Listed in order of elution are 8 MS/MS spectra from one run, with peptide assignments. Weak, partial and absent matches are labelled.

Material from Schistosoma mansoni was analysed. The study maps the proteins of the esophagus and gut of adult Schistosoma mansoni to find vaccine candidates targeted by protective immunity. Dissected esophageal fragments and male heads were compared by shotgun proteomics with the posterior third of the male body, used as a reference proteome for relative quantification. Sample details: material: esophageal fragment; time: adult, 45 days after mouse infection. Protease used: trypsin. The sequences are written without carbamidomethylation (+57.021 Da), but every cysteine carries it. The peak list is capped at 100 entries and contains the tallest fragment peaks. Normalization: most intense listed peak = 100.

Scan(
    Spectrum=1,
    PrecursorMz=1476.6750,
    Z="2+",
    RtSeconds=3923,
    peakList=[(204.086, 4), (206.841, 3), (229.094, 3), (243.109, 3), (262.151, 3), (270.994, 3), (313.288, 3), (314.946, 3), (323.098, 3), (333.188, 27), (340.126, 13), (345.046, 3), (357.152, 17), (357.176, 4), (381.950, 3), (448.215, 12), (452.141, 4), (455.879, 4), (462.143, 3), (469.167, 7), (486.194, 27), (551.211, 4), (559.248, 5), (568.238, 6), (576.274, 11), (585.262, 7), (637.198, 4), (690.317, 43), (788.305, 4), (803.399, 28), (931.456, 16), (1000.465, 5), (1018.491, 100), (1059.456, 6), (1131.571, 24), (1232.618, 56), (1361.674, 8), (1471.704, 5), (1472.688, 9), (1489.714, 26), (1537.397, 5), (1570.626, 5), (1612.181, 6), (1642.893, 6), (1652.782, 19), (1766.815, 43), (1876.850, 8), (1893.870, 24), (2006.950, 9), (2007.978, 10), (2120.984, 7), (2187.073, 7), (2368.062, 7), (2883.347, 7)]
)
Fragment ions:
m/z 229.094: b2
m/z 243.109: int NQ
m/z 262.151: y2
m/z 333.188: y3
m/z 340.126: b3-NH3
m/z 357.152: b3
m/z 357.176: int QEV
m/z 448.215: y4
m/z 469.167: b4-NH3
m/z 486.194: b4
m/z 559.248: y5-NH3
m/z 568.238: b5-NH3
m/z 576.274: y5
m/z 585.262: b5
m/z 690.317: y6
m/z 803.399: y7
m/z 931.456: y8
m/z 1018.491: y9
m/z 1131.571: y10
m/z 1232.618: y11
m/z 1361.674: y12
m/z 1471.704: y13-H2O
m/z 1472.688: y13-NH3
m/z 1489.714: y13
m/z 1652.782: y14
m/z 1766.815: y15
m/z 2007.978: y17
m/z 2368.062: y20
Best candidate: NNQEVMDNLQNYQETISQLNQDASR (confidence 0.99)

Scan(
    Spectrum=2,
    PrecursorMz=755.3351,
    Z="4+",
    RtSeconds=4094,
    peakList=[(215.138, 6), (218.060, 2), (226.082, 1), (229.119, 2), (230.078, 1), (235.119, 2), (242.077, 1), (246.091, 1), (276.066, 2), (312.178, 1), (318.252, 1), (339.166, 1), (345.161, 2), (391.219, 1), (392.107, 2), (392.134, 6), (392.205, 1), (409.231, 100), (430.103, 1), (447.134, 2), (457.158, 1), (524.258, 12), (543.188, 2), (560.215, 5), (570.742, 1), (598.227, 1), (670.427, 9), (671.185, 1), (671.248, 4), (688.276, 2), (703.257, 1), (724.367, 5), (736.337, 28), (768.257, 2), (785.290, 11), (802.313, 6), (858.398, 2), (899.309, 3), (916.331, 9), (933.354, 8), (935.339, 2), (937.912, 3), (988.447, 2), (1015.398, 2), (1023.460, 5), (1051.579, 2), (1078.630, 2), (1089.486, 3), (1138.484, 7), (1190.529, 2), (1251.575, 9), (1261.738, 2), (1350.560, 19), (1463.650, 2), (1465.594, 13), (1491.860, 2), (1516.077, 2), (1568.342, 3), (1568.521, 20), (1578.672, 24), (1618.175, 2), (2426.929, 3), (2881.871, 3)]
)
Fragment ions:
m/z 218.060: b2
m/z 229.119: int ID
m/z 230.078: int DN
m/z 235.119: int PH
m/z 246.091: int NM
m/z 276.066: int CD
m/z 312.178: y2
m/z 345.161: int NMV
m/z 391.219: y3-H2O
m/z 392.205: y3-NH3
m/z 409.231: y3
m/z 430.103: b4-NH3
m/z 447.134: b4
m/z 524.258: y4
m/z 543.188: b5-NH3
m/z 560.215: b5
m/z 671.248: b6-NH3
m/z 688.276: b6
m/z 736.337: y6
m/z 785.290: b7-NH3
m/z 802.313: b7
m/z 916.331: b8-NH3
m/z 933.354: b8
m/z 1015.398: b9-NH3
m/z 1190.529: b20²⁺
Best candidate: GCDNLQNMVIDCTTEFLRDPDDPHR (confidence 0.90)

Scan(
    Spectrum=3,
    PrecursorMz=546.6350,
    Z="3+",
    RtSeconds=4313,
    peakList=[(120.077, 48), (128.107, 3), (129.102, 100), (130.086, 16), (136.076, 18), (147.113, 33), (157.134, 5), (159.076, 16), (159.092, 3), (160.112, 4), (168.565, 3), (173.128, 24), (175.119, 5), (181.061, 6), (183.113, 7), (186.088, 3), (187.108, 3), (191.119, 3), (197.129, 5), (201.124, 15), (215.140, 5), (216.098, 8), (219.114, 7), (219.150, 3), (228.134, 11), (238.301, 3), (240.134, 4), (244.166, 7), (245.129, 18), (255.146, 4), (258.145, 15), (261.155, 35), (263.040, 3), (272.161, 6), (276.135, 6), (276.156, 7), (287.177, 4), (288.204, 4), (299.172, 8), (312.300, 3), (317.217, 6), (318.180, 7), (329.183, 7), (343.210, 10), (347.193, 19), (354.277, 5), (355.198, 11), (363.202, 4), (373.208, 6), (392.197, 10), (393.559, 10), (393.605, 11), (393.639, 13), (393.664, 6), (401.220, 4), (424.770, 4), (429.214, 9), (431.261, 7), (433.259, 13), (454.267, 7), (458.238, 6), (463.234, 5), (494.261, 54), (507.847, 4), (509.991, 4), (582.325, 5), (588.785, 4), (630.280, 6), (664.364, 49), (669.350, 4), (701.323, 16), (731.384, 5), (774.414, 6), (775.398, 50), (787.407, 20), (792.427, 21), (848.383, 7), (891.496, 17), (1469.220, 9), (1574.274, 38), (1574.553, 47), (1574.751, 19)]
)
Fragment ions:
m/z 129.102: y1-H2O
m/z 130.086: y1-NH3
m/z 147.113: y1
m/z 159.076: b2
m/z 244.166: a3
m/z 258.145: y2-H2O
m/z 272.161: b3
m/z 276.156: y2
m/z 299.172: int QGI
m/z 318.180: int GIF
m/z 329.183: y3-H2O
m/z 347.193: y3
m/z 355.198: b4-H2O
m/z 373.208: b4
m/z 454.267: b5-H2O
m/z 494.261: y4
m/z 582.325: b6-H2O
m/z 664.364: y6
m/z 774.414: y7-H2O
m/z 775.398: y7-NH3
m/z 792.427: y7
m/z 891.496: y8
Best candidate: SALTVQFVQGIFAEK (confidence 0.99)

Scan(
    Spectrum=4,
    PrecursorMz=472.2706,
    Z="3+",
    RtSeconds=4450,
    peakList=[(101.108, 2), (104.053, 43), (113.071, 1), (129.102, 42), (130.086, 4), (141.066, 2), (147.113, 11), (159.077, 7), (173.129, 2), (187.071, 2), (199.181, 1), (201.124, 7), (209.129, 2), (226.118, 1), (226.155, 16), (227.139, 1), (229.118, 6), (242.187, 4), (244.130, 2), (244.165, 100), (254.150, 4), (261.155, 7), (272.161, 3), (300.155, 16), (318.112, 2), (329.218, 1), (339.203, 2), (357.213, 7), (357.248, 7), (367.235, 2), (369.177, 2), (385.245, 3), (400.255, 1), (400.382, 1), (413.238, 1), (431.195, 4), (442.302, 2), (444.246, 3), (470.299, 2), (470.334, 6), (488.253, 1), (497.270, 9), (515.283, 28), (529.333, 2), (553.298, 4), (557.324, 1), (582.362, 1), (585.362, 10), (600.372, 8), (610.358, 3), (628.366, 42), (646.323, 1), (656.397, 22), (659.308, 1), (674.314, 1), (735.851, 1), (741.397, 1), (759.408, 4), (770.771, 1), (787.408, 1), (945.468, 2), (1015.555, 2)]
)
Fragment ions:
m/z 101.108: a1
m/z 129.102: y1-H2O
m/z 130.086: y1-NH3
m/z 147.113: y1
m/z 226.118: b2-H2O
m/z 226.155: y2-H2O
m/z 227.139: y2-NH3
m/z 244.130: b2
m/z 244.165: y2
m/z 357.248: y3
m/z 367.235: int GVLP
Best candidate: KDDKSSQIGVLPK (confidence 0.90)

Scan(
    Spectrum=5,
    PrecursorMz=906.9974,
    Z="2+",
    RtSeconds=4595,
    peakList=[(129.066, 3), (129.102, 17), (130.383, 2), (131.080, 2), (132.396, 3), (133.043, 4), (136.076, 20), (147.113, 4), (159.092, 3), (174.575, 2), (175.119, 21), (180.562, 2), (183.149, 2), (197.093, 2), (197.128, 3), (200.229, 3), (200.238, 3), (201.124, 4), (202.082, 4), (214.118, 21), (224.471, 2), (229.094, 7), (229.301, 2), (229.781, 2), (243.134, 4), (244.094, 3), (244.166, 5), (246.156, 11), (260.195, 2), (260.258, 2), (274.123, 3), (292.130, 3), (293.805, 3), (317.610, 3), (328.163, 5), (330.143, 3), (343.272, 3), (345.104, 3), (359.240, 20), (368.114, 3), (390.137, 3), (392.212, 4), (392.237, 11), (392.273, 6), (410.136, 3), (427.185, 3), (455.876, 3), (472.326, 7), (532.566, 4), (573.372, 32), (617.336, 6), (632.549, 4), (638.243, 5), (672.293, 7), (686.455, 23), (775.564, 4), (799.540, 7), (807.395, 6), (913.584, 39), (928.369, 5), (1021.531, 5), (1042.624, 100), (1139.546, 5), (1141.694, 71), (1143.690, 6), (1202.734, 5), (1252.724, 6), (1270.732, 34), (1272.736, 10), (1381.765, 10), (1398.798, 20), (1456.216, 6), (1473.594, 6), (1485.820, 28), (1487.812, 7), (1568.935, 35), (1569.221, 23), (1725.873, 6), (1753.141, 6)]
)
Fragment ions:
m/z 175.119: y1
m/z 197.093: b2-NH3
m/z 202.082: int NS
m/z 214.118: b2
m/z 229.094: int NN
m/z 244.094: int EN
m/z 246.156: y2
m/z 328.163: b3
m/z 330.143: int NSQ
m/z 359.240: y3
m/z 472.326: y4
m/z 573.372: y5
m/z 672.293: b6
m/z 686.455: y6
m/z 799.540: y7
m/z 913.584: y8
m/z 1042.624: y9
m/z 1141.694: y10
m/z 1252.724: y11-H2O
m/z 1270.732: y11
m/z 1381.765: y12-NH3
m/z 1398.798: y12
m/z 1485.820: y13
Best candidate: VNNSQEVENLITLLAR (confidence 0.99)

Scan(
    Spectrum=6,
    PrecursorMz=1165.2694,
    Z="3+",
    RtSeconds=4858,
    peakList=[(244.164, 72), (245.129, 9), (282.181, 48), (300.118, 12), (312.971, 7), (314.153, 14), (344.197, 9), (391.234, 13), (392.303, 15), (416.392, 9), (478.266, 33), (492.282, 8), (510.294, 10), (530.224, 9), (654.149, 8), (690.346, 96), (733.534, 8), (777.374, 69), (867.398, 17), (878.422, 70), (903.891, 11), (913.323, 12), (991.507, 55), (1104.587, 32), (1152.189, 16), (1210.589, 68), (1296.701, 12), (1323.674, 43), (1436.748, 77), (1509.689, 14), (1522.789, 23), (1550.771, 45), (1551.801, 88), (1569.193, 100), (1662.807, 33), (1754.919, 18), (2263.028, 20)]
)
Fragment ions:
m/z 244.164: y2
m/z 245.129: int PF
m/z 282.181: int PLA
m/z 300.118: int SPD
m/z 314.153: b3-H2O
m/z 344.197: int PFV
m/z 391.234: y3
m/z 478.266: y4
m/z 510.294: int PLAID
m/z 690.346: y6
m/z 777.374: y7
m/z 867.398: b7
m/z 878.422: y8
m/z 991.507: y9
m/z 1104.587: y10
m/z 1210.589: b10
m/z 1323.674: b11
m/z 1436.748: b12
m/z 1662.807: y15
Best candidate: MSIYESRPFVIINPLAIDSNELLTSPDSFPK (confidence 0.90)

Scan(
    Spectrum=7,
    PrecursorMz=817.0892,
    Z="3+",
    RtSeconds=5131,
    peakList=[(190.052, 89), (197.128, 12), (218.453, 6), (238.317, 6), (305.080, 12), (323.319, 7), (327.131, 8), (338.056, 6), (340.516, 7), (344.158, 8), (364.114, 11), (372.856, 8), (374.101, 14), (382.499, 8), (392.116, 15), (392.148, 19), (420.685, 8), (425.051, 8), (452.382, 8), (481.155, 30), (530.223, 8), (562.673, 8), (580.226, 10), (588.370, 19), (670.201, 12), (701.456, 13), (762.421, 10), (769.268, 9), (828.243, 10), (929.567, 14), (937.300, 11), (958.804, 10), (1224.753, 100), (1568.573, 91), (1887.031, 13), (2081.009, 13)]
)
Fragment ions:
m/z 190.052: b1
m/z 197.128: int PV
m/z 305.080: b2
m/z 344.158: int TNQ
m/z 364.114: a3
m/z 374.101: b3-H2O
m/z 392.116: b3
m/z 481.155: int DSYD
m/z 588.370: y6
m/z 670.201: b5
m/z 701.456: y7
m/z 769.268: b6
m/z 929.567: y9
m/z 1224.753: y12
Best candidate: [Acetyl]-M[Oxidation]DSYDVITNQPVVIDIGTGILK (confidence 0.90)

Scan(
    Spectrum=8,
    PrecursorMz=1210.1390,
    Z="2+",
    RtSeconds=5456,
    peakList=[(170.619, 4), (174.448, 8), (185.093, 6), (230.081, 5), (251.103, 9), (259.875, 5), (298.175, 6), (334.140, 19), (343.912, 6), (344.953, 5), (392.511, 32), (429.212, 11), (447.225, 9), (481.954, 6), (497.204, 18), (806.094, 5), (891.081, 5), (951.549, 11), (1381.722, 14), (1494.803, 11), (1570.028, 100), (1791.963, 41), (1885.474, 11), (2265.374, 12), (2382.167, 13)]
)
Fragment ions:
m/z 251.103: b2
m/z 298.175: int LPS
m/z 497.204: b4-H2O
m/z 951.549: y9
m/z 1381.722: y13
m/z 1494.803: y14
m/z 1791.963: y17
Best candidate: YSYTLPSLIDESVSGVYSLVVK (confidence 0.60); alternatively something else (confidence 0.40)